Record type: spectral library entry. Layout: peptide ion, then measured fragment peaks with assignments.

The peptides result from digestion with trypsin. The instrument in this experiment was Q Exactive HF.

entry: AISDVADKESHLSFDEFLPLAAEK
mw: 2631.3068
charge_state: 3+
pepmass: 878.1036
mass: [183.149, 185.129, 187.109, 201.123, 203.067, 211.144, 240.135, 245.077, 258.144, 272.160, 276.153, 282.181, 286.140, 302.135, 347.193, 353.218, 369.176, 373.172, 387.189, 418.230, 444.209, 458.261, 471.221, 482.263, 485.218, 486.259, 554.274, 563.282, 577.281, 585.279, 619.820, 628.368, 640.307, 668.323, 677.338, 710.351, 716.319, 741.453, 745.338, 753.379, 767.368, 781.372, 808.390, 816.736, 852.428, 854.397, 856.430, 858.905, 869.429, 872.455, 872.905, 880.448, 888.529, 911.434, 941.433, 946.450, 946.932, 951.418, 969.432, 981.002, 981.492, 989.476, 1002.982, 1010.469, 1011.462, 1016.485, 1017.564, 1018.550, 1038.512, 1074.041, 1082.515, 1110.539, 1123.558, 1124.064, 1132.581, 1133.600, 1153.538, 1169.530, 1215.595, 1224.606, 1259.543, 1266.620, 1279.665, 1280.646, 1313.681, 1353.649, 1354.658, 1358.660, 1366.691, 1368.676, 1406.621, 1431.654, 1448.677, 1479.757, 1519.684, 1616.805, 1698.724, 1703.828, 1707.740, 1820.823]
rel_int: [135, 317, 27, 30, 60, 129, 59, 27, 117, 75, 105, 158, 35, 106, 191, 119, 78, 155, 186, 271, 60, 71, 36, 122, 33, 70, 27, 122, 165, 29, 59, 999, 35, 105, 60, 58, 59, 196, 34, 33, 34, 98, 110, 34, 30, 70, 31, 28, 28, 28, 95, 30, 119, 60, 88, 107, 58, 30, 116, 66, 80, 27, 65, 33, 58, 121, 186, 71, 107, 165, 119, 30, 33, 63, 182, 102, 90, 68, 72, 228, 34, 35, 144, 74, 30, 58, 129, 27, 380, 59, 30, 35, 29, 120, 76, 32, 137, 69, 34, 95]
ion: ["int LP-CO", "b2+", null, "int IS", "int SD", "int LP", null, "int DE", "y2-H2O+", "b3+", "y2+", "int PLA", "int DVA", "int SDV", "y3+", "int PLAA", "b4-H2O+", "int DKE", "b4+", "y4+", "int ADKE", "a5+", null, "int PLAAE", null, "b5+", null, null, "b11++", null, null, "y6+", null, "b13-H2O++", "b13++", null, null, "y7+", null, null, null, null, "b15++", "y22+++", "y15++", null, null, null, null, null, "b16++", null, "y8+", "b9-H2O+", null, "b17++", null, null, null, "y17++", null, null, "b18++", null, null, "b10+", "y9+", null, "y18++", "y19++", null, null, "y20++", "y20++ 13C", "y10+", null, "b11+", null, "y22-H2O++", "y22++", null, "b12+", "y11+", null, null, "b13+", null, null, "y12+", null, null, null, null, "y13+", null, "y14+", null, null, null, null]
Certainty: highly likely